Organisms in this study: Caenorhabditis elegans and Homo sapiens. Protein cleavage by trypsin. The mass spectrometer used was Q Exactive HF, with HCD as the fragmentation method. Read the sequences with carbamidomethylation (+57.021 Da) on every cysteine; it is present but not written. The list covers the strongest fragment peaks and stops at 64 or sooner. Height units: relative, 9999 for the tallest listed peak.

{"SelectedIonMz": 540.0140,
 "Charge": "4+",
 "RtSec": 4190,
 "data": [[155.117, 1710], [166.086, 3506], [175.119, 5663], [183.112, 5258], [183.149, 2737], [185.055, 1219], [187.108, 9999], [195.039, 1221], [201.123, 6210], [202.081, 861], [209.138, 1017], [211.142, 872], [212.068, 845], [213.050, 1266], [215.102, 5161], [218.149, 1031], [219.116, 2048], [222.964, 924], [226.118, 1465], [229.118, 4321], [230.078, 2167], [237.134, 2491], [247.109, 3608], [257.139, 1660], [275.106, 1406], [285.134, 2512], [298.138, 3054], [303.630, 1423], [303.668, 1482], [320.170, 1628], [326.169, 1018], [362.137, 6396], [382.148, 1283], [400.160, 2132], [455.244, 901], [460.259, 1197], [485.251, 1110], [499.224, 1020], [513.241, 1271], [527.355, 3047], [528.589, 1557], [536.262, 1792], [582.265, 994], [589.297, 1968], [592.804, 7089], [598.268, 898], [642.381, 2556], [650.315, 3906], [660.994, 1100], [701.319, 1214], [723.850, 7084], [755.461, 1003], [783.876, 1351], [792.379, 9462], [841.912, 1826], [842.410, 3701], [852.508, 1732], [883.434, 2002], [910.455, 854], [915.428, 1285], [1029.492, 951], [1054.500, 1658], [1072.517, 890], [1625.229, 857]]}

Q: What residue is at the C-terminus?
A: Arginine (R).

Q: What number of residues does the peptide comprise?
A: Its length is 17 residues.

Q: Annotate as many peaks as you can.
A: 175.119 (y1), 201.123 (a2), 229.118 (b2), 326.169 (int DLP), 362.137 (int DVM[Oxidation]), 400.160 (int HFD), 460.259 (y3), 513.241 (int HFDL), 528.589 (y12+++), 536.262 (y8++), 589.297 (y4), 592.804 (y9++), 650.315 (y10++), 701.319 (y5-NH3), 723.850 (y11++), 792.379 (y12++), 841.912 (y13++), 883.434 (y14-CH4SO++), 915.428 (y14++)

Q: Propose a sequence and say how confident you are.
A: IDVM[Oxidation]VHFDLPQQEERER 0.99

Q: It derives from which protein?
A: ATPase family AAA domain-containing protein 3B (ATAD3B, Q5T9A4, Homo sapiens), residues 467 to 483.

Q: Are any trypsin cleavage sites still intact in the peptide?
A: missed=1; after R15.